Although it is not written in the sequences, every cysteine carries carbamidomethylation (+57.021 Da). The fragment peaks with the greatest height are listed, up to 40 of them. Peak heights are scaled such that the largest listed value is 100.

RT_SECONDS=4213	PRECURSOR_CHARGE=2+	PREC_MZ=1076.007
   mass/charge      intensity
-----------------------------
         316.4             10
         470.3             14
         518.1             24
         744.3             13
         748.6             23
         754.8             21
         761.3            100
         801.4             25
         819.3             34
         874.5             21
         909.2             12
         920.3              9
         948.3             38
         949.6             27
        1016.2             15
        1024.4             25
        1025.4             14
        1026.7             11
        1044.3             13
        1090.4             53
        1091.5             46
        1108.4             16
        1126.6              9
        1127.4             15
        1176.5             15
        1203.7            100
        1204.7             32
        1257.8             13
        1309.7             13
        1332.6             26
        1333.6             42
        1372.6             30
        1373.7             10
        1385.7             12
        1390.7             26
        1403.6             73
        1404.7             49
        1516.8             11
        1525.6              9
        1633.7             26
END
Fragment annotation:
ion	m/z
y2	316.4
y4	518.1
y6-NH3	744.3
y6	761.3
b8-H2O	801.4
b8	819.3
y7	874.5
a9	920.3
b9	948.3
y9	1090.4
y9 isotope	1091.5
b11	1176.5
y10	1203.7
y10 isotope	1204.7
y11	1332.6
b13-H2O	1372.6
b13-H2O isotope	1373.7
y12-H2O	1385.7
b13	1390.7
y12	1403.6
y12 isotope	1404.7
y13	1516.8
b15	1633.7
Best match: TAFDEAIAELDTLNEDSYK(+6), probability 0.99
Molecular formula: C87[13C]6H141N21O37 | Theoretical neutral mass: 2149.9999 Da | Intensity explained: 73% | Backbone bonds with an ion: 10 of 18 | Neutral mass: 2149.999 Da | Order not fixed by the main ion series: T1-A6, N14-E15, D16-S17, Y18-K19

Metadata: The material is from Mus musculus. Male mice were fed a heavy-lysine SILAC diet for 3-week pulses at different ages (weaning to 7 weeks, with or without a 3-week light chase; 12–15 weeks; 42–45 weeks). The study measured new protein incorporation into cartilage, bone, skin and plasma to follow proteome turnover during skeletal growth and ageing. The sample: treatment: pulsed SILAC heavy lysine diet. Proteolytic enzyme: trypsin. The experiment used CID for fragmentation. Low-resolution MS/MS; allow 0.5 m/z on fragment masses.